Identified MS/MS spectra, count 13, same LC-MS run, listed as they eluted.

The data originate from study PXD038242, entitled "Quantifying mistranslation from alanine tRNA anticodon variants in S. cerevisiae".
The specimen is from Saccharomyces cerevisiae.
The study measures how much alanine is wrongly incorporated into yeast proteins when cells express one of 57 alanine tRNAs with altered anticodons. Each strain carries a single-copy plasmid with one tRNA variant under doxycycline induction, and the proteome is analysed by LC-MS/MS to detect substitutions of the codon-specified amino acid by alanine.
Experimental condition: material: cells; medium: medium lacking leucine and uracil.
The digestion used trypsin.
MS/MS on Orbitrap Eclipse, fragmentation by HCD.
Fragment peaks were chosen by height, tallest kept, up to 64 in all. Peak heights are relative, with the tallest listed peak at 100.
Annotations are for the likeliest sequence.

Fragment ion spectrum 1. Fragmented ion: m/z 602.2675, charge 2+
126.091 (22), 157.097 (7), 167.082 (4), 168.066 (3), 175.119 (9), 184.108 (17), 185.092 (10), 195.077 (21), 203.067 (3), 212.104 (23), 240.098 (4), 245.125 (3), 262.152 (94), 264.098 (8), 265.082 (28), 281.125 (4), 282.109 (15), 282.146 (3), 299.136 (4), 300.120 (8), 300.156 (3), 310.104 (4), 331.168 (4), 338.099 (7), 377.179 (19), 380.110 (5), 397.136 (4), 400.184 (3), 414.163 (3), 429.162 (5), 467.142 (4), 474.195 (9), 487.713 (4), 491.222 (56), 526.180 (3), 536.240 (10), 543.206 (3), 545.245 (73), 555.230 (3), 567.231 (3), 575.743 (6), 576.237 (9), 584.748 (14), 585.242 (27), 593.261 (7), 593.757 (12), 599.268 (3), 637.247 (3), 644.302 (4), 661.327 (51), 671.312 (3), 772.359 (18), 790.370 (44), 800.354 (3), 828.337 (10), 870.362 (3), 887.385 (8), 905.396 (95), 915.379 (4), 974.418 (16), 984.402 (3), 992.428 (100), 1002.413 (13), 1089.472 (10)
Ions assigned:
Imm-K(ac)-NH3 126.091
PS-CO internal 157.097
PS-H2O internal 167.082
y1 175.119
a2 184.108
PS internal 185.092
b2-NH3 195.077
SD internal 203.067
b2 212.104
y2-NH3 245.125
y2 262.152
b3-H2O 281.125
b3-NH3 282.109
EK[Acetyl]-H2O internal 282.146
b3 299.136
PSD internal 300.120
EK[Acetyl] internal 300.156
y5++ 331.168
y3 377.179
b4-NH3 397.136
K[Acetyl]ND internal 400.184
b4 414.163
PSDE internal 429.162
y4-NH3 474.195
y8-H2O++ 487.713
y4 491.222
b5-NH3 526.180
y9-H2O++ 536.240
b5 543.206
y9++ 545.245
precursor-H2O++ 593.261
precursor-NH3++ 593.757
PSDEK[Acetyl] internal 599.268
y5-NH3 644.302
y5 661.327
y6-H2O 772.359
y6 790.370
y7-H2O 887.385
y7 905.396
y8-H2O 974.418
y8 992.428
Best match: NPSDEK[Acetyl]NDSR [0.99]
PTMs: acetylation on K6 | Theoretical neutral mass: 1202.5164 Da | Precursor error: +3.4 ppm | Bonds covered: 9 of 9

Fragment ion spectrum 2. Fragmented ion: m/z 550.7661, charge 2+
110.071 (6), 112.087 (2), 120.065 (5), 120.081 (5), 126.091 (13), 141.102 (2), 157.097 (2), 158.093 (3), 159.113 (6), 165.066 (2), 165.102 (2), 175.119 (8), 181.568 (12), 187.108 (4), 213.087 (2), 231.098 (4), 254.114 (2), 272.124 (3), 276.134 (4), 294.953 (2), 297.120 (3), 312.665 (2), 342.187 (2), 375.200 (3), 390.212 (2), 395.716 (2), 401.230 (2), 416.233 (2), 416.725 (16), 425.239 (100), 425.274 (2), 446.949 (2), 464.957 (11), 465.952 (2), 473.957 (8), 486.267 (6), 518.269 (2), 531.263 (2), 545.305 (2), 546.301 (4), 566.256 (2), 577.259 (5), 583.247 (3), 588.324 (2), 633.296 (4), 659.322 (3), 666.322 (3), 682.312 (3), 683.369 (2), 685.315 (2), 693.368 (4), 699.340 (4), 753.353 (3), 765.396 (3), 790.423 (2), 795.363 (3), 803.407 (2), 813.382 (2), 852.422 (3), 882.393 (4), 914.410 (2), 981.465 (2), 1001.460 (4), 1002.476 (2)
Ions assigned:
Imm-H 110.071
y1 120.065
Imm-K(ac)-NH3 126.091
a2 159.113
b2 187.108
y2-H2O 231.098
b6 682.312
y5 685.315
y6-H2O 795.363
y6 813.382
b7 852.422
b8 981.465
y8 1001.460
Best match: VSTQHEK[Acetyl]ET [0.90]
PTMs: acetylation on K7 | Theoretical neutral mass: 1099.5146 Da | Precursor error: +2.8 ppm | Bonds covered: 7 of 8 | Protein's organism: Saccharomyces cerevisiae

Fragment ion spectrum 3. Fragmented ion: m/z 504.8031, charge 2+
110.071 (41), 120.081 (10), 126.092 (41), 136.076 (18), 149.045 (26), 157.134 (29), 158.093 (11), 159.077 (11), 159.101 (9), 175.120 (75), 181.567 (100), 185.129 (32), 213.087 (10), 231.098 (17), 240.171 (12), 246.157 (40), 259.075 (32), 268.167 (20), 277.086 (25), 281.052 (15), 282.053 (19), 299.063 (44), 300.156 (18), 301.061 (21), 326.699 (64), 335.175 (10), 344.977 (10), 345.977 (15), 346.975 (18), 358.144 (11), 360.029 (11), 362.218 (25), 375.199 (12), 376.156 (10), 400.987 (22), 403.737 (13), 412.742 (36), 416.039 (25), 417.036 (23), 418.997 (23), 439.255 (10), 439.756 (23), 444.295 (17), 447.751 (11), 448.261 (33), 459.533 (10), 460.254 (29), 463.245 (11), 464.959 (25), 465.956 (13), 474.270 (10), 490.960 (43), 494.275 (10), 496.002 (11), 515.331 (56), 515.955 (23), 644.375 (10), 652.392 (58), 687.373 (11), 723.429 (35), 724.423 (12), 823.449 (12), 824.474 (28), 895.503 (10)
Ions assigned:
Imm-H 110.071
Imm-K(ac)-NH3 126.092
a2 157.134
y1-NH3 158.093
y1 175.120
b2 185.129
b3-H2O 268.167
y5++ 326.699
y6++ 362.218
y7-H2O++ 403.737
y7++ 412.742
y8-H2O++ 439.255
y3 444.295
y8++ 448.261
b5 494.275
y4 515.331
y5 652.392
y6 723.429
y7 824.474
Best match: LATAHAK[Acetyl]VR [0.99]
PTMs: acetylation on K7 | Theoretical neutral mass: 1007.5876 Da | Precursor error: +4.0 ppm | Bonds covered: 7 of 8 | Protein's organism: Saccharomyces cerevisiae

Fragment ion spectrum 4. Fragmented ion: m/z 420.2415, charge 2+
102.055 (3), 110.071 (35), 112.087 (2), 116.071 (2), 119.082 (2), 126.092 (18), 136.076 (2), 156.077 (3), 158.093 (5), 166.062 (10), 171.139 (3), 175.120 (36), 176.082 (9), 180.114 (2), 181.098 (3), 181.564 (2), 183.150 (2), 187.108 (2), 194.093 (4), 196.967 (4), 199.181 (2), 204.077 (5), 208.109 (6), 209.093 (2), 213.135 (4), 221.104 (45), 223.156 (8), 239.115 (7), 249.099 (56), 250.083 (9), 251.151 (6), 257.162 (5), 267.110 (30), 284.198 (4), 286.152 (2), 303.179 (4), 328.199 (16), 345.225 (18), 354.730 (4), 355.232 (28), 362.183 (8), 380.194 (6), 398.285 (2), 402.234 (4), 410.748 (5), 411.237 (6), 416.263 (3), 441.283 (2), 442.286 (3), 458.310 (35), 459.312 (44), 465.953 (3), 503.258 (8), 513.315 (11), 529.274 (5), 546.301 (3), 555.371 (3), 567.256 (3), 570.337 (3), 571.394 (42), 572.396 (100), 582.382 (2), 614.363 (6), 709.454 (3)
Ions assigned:
Imm-R-NH3 112.087
y1-NH3 158.093
y1 175.120
b2-H2O 208.109
b2-NH3 209.093
y4++ 257.162
y2-NH3 286.152
y2 303.179
precursor-H2O++ 411.237
y3 416.263
y4 513.315
y5 614.363
Best match: QPTPIQR [0.90]
PTMs: none | Theoretical neutral mass: 838.4661 Da | Precursor error: +2.8 ppm | Bonds covered: 5 of 6 | Protein's organism: Saccharomyces cerevisiae

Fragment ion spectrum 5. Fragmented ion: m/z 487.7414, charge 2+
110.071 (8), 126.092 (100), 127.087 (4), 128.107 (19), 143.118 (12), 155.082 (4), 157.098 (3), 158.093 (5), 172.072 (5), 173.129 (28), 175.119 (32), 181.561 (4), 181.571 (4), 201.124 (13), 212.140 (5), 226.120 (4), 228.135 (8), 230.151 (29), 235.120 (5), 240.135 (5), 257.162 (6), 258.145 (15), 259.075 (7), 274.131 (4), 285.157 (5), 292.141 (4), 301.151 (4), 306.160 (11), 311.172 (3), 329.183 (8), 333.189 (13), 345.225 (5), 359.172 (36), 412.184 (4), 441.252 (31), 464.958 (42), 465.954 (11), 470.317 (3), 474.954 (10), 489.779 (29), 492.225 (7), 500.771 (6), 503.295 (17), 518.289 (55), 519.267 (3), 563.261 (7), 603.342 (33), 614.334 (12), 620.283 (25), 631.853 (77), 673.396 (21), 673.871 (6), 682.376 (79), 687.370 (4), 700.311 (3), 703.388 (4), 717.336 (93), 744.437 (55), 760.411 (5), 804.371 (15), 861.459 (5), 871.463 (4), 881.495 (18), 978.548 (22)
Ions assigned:
Imm-K(ac)-NH3 126.092
a1 143.118
y1-NH3 158.093
y1 175.119
PGA internal 226.120
a2 230.151
b2-H2O 240.135
b2 258.145
y2 306.160
y7++ 359.172
PGAGE internal 412.184
y4 492.225
y5 563.261
y6 620.283
y7-NH3 700.311
y7 717.336
y8 804.371
Best match: K[Acetyl]SPGAGEMR [0.98]
PTMs: acetylation on K1 | Theoretical neutral mass: 973.4651 Da | Precursor error: +3.2 ppm | Bonds covered: 7 of 8 | Protein's organism: Saccharomyces cerevisiae

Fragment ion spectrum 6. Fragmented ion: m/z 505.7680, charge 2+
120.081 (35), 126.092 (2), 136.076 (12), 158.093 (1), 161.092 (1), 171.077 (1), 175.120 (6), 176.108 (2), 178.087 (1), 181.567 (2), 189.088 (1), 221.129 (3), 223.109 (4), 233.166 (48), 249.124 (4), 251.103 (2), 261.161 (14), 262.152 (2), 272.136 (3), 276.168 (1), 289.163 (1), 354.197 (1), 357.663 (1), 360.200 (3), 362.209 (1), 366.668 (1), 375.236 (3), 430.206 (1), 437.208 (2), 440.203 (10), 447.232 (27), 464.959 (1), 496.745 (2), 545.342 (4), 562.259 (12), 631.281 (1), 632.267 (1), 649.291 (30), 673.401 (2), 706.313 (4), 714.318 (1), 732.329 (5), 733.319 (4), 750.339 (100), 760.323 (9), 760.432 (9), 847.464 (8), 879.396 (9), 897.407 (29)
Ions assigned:
Imm-K(ac)-NH3 126.092
Imm-Y 136.076
y1-NH3 158.093
y1 175.120
a2 223.109
b2 251.103
y2 262.152
y3 375.236
y4 545.342
y5 673.401
y6 760.432
y7 847.464
Best match: YSSQK[Acetyl]LSR [0.90]
PTMs: acetylation on K5 | Theoretical neutral mass: 1009.5193 Da | Precursor error: +2.2 ppm | Bonds covered: 7 of 7 | Protein's organism: Saccharomyces cerevisiae

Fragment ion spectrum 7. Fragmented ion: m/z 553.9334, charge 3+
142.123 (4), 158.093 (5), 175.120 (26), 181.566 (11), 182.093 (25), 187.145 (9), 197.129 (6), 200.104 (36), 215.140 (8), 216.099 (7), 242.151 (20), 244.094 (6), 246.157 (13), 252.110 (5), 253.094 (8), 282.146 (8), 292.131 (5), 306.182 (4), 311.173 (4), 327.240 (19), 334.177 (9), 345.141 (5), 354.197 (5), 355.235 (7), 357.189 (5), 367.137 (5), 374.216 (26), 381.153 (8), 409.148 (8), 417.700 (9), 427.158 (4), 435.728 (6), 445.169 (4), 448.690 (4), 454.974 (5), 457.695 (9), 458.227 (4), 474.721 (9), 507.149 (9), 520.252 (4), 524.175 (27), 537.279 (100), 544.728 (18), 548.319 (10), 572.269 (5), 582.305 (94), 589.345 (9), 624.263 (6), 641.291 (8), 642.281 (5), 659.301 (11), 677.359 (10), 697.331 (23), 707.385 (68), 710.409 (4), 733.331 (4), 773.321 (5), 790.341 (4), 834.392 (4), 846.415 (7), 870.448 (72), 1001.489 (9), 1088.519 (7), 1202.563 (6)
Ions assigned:
y1-NH3 158.093
y1 175.120
a2 187.145
b2-H2O 197.129
QA internal 200.104
b2 215.140
TN internal 216.099
NE internal 244.094
y2 246.157
YQ internal 292.131
YK[Acetyl]-CO internal 306.182
b3-H2O 311.173
YK[Acetyl] internal 334.177
TNE internal 345.141
y5++ 354.197
y3-NH3 357.189
y3 374.216
y6++ 435.728
NENS internal 445.169
b4 458.227
y4-NH3 520.252
y4 537.279
b5 572.269
b6-H2O 641.291
b6-NH3 642.281
b6 659.301
y5 707.385
b7-NH3 773.321
b7 790.341
y6 870.448
y7 1001.489
y8 1088.519
y9 1202.563
Best match: ITNENSMYK[Acetyl]YQAR [0.99]
PTMs: acetylation on K9 | Theoretical neutral mass: 1658.7723 Da | Precursor error: +3.7 ppm | Bonds covered: 10 of 12 | Protein's organism: Saccharomyces cerevisiae

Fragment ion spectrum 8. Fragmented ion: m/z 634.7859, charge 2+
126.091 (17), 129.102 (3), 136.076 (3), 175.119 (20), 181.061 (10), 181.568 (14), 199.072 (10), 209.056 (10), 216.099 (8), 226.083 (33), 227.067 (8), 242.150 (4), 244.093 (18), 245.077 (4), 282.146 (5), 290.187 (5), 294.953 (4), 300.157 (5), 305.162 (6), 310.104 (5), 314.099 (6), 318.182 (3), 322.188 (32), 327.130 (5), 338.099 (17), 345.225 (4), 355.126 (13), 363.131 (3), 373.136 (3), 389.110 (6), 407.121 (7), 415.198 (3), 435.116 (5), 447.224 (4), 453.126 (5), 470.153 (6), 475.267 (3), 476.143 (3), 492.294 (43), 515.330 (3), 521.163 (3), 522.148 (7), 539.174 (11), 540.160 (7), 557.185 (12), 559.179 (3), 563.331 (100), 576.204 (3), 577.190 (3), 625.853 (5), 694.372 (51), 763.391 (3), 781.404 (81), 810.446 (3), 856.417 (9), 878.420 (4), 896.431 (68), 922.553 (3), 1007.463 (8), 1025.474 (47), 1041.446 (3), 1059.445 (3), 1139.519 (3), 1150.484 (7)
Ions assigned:
Imm-K(ac)-NH3 126.091
y1 175.119
a2 216.099
b2-H2O 226.083
b2-NH3 227.067
AK[Acetyl] internal 242.150
b2 244.093
ED internal 245.077
K[Acetyl]F-CO internal 290.187
y2-NH3 305.162
K[Acetyl]F internal 318.182
y2 322.188
b3-H2O 355.126
b3 373.136
b4-H2O 470.153
y3-NH3 475.267
y3 492.294
b5-H2O 557.185
y4 563.331
y5 694.372
y6-H2O 763.391
y6 781.404
y7-H2O 878.420
y7 896.431
y8-H2O 1007.463
y8 1025.474
y9 1139.519
Best match: ENEDSMAK[Acetyl]FR [0.99]
PTMs: acetylation on K8 | Theoretical neutral mass: 1267.5503 Da | Precursor error: +5.5 ppm | Bonds covered: 9 of 9 | Protein's organism: Saccharomyces cerevisiae

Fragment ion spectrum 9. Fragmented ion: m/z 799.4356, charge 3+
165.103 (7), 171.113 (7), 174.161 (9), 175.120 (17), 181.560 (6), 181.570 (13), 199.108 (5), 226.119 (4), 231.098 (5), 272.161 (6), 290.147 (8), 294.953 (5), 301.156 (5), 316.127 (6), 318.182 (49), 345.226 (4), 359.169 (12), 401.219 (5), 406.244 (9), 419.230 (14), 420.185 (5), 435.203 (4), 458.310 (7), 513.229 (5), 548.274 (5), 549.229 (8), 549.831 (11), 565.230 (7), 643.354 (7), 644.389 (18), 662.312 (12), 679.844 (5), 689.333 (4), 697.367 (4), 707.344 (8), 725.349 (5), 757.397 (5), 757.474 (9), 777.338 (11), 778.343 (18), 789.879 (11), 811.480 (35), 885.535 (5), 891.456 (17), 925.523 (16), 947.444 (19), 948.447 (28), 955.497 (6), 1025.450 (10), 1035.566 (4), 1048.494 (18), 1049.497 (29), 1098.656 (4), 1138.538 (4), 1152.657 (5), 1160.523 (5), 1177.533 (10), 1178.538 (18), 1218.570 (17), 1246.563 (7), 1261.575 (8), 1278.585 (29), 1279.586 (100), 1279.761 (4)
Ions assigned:
a2 171.113
y1 175.120
b2 199.108
y6++ 406.244
b12++ 679.844
y6 811.480
y7 925.523
y17++ 1035.566
y9 1152.657
Best match: TPQPINHLTNQNLNPK[Acetyl]QIQR [0.90]
PTMs: acetylation on K16 | Theoretical neutral mass: 2395.2720 Da | Precursor error: +5.4 ppm | Bonds covered: 7 of 19 | Protein's organism: Saccharomyces cerevisiae

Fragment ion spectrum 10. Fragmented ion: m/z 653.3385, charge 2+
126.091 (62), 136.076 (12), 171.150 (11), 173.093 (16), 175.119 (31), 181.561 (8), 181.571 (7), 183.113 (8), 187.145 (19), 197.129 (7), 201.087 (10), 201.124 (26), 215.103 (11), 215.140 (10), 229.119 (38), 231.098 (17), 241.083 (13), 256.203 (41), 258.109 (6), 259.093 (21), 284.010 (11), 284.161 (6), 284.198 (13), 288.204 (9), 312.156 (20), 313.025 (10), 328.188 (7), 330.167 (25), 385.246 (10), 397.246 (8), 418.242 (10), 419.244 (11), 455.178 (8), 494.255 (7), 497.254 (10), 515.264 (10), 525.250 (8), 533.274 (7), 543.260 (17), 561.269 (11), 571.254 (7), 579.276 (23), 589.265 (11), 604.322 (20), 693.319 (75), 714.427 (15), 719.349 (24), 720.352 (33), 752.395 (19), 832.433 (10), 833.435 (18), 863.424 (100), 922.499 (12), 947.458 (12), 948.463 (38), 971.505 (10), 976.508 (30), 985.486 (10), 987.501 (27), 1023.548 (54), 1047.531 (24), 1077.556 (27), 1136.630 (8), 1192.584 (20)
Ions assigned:
Imm-K(ac)-NH3 126.091
y1 175.119
a2 201.124
b2 229.119
y2 288.204
b3-H2O 312.156
b3 330.167
TLK[Acetyl] internal 385.246
y3 419.244
y4-H2O 561.269
y4 579.276
y5 693.319
y6 863.424
y7 976.508
y8 1077.556
y9 1192.584
Best match: LDTLK[Acetyl]NC[Carbamidomethyl]MLR [0.99]
PTMs: acetylation on K5 and carbamidomethylation on C7 | Theoretical neutral mass: 1304.6581 Da | Precursor error: +3.3 ppm | Bonds covered: 9 of 9 | Protein's organism: Saccharomyces cerevisiae
Further peaks fit a co-eluting peptide: EEVDIDWTAAR (2+, m/z 652.81): b2 259.093, y4 418.242, y5 604.322, y6 719.349, y7 832.433, y8 947.458

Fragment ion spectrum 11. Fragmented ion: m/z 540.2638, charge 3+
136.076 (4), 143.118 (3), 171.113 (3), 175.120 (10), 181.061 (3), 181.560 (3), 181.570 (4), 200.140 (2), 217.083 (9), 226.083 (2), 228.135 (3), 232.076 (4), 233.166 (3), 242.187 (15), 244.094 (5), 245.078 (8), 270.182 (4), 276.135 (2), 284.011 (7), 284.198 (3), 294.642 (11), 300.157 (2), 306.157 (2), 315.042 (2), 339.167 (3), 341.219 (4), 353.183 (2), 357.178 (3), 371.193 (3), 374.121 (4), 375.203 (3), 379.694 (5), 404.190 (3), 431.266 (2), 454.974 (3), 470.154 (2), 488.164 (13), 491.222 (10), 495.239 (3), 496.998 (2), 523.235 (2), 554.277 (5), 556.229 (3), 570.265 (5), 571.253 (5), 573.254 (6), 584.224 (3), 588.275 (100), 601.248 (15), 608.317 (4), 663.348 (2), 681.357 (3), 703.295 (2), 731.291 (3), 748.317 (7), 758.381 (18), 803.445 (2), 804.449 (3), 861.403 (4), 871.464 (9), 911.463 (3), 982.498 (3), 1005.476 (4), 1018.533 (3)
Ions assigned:
Imm-K(ac) 143.118
y1 175.120
NI-CO internal 200.140
a2 217.083
EN-H2O internal 226.083
NI internal 228.135
EN internal 244.094
b2 245.078
IK[Acetyl] internal 284.198
y5++ 294.642
ENI-H2O internal 339.167
ENI internal 357.178
b3 374.121
NIF internal 375.203
y6++ 379.694
y3 404.190
FIK[Acetyl] internal 431.266
b4-H2O 470.154
b4 488.164
y4 491.222
y5-H2O 570.265
y5-NH3 571.253
a5 573.254
b5-NH3 584.224
y5 588.275
b5 601.248
b6-NH3 731.291
b6 748.317
y6 758.381
b7 861.403
y7 871.464
y8 1018.533
Best match: DEENIFIK[Acetyl]PSNDR [0.99]
PTMs: acetylation on K8 | Theoretical neutral mass: 1617.7635 Da | Precursor error: +3.8 ppm | Bonds covered: 10 of 12 | Protein's organism: Saccharomyces cerevisiae

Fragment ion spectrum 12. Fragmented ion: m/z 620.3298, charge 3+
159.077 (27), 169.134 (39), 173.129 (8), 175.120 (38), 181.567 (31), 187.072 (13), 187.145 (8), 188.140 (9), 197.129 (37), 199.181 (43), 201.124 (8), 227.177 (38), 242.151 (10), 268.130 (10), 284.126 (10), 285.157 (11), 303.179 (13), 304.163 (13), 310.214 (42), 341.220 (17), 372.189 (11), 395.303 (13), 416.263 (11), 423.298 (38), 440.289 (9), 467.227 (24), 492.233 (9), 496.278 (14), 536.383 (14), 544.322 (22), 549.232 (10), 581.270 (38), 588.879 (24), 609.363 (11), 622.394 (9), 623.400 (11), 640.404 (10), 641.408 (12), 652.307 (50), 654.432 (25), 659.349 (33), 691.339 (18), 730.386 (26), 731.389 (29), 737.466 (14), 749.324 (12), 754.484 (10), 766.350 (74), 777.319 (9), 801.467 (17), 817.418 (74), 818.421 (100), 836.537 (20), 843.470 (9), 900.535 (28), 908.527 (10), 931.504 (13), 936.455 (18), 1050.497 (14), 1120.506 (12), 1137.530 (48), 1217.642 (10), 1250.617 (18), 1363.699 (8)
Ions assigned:
a2 159.077
y1 175.120
b2 187.072
b3 284.126
y2 304.163
PVL internal 310.214
SNK[Acetyl] internal 372.189
PVLL internal 423.298
y3 467.227
b5 496.278
PVLLI internal 536.383
y4 581.270
b6 609.363
y5 652.307
y12-NH3++ 730.386
y6-NH3 749.324
y6 766.350
y7 936.455
y8 1050.497
y9-NH3 1120.506
y9 1137.530
y10 1250.617
y11 1363.699
Best match: GEPVLLISNK[Acetyl]NANYER [0.99]
PTMs: acetylation on K10 | Theoretical neutral mass: 1857.9585 Da | Precursor error: +4.9 ppm | Bonds covered: 13 of 15 | Protein's organism: Saccharomyces cerevisiae

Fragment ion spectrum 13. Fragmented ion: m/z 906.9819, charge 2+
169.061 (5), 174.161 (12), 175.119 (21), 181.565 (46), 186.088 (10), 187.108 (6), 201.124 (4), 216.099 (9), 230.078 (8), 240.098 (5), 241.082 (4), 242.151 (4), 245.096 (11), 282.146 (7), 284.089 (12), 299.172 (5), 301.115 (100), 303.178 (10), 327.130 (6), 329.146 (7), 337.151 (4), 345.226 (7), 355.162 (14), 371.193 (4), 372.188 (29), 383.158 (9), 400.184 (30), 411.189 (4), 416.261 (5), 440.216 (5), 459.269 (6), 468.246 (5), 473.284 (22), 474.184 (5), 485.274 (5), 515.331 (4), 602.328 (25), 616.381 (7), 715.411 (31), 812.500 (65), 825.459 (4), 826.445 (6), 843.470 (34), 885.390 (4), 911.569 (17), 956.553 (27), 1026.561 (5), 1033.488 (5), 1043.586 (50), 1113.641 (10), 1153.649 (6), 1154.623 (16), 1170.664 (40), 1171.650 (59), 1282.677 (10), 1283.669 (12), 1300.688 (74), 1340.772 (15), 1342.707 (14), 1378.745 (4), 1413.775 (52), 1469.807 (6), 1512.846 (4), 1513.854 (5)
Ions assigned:
b2-NH3 169.061
y1 175.119
b2 186.088
SL internal 201.124
QS internal 216.099
ND internal 230.078
LQ internal 242.151
b3-NH3 284.089
K[Acetyl]Q internal 299.172
b3 301.115
y2 303.178
NDV internal 329.146
IEQ internal 371.193
a4 372.188
b4-NH3 383.158
b4 400.184
y3 473.284
y4 602.328
y5 715.411
y6-H2O 825.459
y6-NH3 826.445
y6 843.470
y7 956.553
y8-NH3 1026.561
y8 1043.586
y9-NH3 1154.623
y9 1171.650
y10-H2O 1282.677
y10-NH3 1283.669
y10 1300.688
y11 1413.775
y12 1512.846
y12 isotope 1513.854
Best match: ANDVIEQSLQLEK[Acetyl]QR [0.99]
PTMs: acetylation on K13 | Theoretical neutral mass: 1811.9377 Da | Precursor error: +6.3 ppm | Bonds covered: 13 of 14 | Protein's organism: Saccharomyces cerevisiae